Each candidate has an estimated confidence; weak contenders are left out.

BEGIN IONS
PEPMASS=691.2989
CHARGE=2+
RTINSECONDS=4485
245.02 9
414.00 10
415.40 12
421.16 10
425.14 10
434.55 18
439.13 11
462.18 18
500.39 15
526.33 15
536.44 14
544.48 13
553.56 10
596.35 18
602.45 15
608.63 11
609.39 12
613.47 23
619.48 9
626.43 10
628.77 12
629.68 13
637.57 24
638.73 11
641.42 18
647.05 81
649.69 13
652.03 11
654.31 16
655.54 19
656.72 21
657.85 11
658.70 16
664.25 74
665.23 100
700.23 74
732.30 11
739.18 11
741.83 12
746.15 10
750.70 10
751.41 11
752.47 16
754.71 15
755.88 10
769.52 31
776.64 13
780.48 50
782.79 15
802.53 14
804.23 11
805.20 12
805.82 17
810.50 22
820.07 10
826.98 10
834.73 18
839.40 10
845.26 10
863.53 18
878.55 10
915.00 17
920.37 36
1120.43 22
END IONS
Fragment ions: {"y3": 425.14, "y4": 526.33, "y6": 700.23, "y7": 863.53, "y8": 920.37, "b4": 462.18, "b7": 769.52, "b10": 1120.43, "b6-H2O": 664.25, "b6-NH3": 665.23, "b7-H2O": 751.41, "b8-NH3": 839.40}
Candidate peptides:
#1 FTNVGYSSTYNE [99%]
Modified residues: none; Cleavages seen: 7 of 11; Organism: Schizosaccharomyces pombe; Neutral mass: 1380.583 Da; Order taken from the database: F1-V4, N11-E12

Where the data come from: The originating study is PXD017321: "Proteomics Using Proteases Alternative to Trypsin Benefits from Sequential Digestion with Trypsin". The sample is from Schizosaccharomyces pombe OY26. Sample details: strain: oy26; material: whole cell lysate; extract: in-gel digest with GluC. Protein digestion was performed with Glu-C. How were the spectra acquired? On LTQ Orbitrap Elite, using CID. Fragment masses are of low resolution, good to about 0.5 m/z.